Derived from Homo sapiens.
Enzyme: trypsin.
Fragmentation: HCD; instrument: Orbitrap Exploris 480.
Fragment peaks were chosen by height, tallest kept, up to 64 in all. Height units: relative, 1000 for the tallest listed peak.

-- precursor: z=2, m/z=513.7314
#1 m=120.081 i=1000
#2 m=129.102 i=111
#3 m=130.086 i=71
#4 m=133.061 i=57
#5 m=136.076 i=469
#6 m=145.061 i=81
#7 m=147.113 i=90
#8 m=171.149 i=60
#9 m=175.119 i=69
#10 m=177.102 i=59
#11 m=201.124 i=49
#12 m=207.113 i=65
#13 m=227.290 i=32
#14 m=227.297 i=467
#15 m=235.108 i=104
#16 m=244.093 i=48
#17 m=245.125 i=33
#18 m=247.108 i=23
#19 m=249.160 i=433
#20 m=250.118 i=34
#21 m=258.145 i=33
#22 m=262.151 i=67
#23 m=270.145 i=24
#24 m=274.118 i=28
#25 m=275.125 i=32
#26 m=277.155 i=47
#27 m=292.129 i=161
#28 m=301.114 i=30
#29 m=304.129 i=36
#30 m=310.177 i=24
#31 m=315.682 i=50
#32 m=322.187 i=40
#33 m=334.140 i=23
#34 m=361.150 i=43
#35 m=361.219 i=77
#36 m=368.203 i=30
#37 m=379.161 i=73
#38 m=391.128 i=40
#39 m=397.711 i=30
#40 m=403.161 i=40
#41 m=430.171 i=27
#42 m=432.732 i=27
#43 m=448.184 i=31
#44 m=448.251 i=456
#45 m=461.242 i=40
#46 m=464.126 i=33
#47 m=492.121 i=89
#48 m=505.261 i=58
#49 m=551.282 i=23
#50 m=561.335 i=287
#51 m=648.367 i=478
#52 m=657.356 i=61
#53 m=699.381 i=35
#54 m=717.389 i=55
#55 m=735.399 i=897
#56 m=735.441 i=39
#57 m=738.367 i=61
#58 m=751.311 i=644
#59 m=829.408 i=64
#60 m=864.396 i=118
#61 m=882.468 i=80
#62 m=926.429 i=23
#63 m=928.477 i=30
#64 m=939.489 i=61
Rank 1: unassigned
Measured neutral mass: 1025.448 Da